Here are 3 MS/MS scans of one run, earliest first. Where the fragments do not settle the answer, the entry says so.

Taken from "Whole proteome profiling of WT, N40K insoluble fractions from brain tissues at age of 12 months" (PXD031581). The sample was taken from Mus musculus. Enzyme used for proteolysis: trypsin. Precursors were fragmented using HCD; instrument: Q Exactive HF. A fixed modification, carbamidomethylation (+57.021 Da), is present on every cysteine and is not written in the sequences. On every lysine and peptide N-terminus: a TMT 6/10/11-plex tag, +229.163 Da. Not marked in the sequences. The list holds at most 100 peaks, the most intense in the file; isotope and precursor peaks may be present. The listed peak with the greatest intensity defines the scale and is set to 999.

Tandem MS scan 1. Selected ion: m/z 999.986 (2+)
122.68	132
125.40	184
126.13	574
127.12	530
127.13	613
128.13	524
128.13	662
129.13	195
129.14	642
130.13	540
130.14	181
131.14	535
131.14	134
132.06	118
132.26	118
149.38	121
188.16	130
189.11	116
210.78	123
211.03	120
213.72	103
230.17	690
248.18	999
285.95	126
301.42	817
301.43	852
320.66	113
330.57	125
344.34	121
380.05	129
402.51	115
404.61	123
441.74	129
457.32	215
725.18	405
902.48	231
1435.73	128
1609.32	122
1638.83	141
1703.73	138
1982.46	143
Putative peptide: none found
Observed mass: 1997.957 Da

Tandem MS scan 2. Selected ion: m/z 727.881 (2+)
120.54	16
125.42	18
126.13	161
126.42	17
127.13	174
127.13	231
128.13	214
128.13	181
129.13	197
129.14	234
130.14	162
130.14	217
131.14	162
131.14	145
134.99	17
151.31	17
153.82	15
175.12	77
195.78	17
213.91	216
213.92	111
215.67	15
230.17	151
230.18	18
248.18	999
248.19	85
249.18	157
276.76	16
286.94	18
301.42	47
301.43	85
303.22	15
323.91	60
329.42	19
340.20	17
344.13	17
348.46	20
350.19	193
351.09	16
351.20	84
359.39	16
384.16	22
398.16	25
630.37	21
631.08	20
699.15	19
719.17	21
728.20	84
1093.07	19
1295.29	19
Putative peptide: no confident match
Observed mass: 1453.747 Da

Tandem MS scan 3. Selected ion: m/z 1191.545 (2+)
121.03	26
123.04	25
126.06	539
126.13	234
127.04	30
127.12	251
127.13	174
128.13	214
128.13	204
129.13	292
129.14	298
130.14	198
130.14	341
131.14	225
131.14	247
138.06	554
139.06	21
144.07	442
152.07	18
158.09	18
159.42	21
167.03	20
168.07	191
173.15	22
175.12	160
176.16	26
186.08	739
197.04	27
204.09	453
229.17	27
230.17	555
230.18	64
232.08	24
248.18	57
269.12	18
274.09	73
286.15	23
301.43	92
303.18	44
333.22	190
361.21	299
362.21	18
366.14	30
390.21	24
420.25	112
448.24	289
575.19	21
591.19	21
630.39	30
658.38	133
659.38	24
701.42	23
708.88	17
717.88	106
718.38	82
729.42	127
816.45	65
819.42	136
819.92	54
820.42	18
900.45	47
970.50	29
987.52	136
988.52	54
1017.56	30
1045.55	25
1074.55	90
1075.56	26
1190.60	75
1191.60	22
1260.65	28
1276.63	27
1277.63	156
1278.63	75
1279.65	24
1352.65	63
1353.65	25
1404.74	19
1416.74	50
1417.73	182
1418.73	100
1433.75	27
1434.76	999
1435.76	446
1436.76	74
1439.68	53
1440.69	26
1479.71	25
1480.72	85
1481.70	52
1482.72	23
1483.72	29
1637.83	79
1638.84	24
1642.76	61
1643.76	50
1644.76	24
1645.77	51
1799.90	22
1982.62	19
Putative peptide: unknown
Observed mass: 2381.075 Da